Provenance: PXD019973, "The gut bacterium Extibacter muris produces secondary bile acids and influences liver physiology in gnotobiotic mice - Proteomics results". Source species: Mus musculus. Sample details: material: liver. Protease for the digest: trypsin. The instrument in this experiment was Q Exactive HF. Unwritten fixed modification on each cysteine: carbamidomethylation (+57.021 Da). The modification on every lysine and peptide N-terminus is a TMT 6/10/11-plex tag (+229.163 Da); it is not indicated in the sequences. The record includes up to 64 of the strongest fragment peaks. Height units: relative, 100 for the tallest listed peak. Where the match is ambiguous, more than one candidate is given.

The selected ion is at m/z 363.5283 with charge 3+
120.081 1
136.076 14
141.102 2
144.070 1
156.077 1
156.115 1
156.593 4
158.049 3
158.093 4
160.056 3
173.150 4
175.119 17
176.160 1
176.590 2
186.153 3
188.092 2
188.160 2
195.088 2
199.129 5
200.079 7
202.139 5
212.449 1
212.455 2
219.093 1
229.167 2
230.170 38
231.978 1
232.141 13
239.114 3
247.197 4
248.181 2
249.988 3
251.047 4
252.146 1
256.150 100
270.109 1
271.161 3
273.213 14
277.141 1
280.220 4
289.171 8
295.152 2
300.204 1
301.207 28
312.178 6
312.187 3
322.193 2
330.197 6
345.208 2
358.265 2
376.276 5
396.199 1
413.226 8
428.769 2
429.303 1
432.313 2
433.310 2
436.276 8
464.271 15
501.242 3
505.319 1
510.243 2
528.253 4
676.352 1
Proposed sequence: AYPDTHR - almost certain
Modified residues: only the fixed ones
Molecular formula: C45[13C]4H74N13[15N]O14
Share of listed intensity explained: 41%
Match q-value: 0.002
Specificity: one end was not made by the enzyme
Order taken from the database: none
Annotation:
230.170: whole tag
301.207: b1
175.119: y1
464.271: b2
136.076: immonium Y
273.213: a1
413.226: y3
436.276: a2
312.178: y2
528.253: y4
158.093: y1-NH3
156.593: y2^2
510.243: y4-H2O
295.152: y2-NH3
676.352: b4
396.199: y3-NH3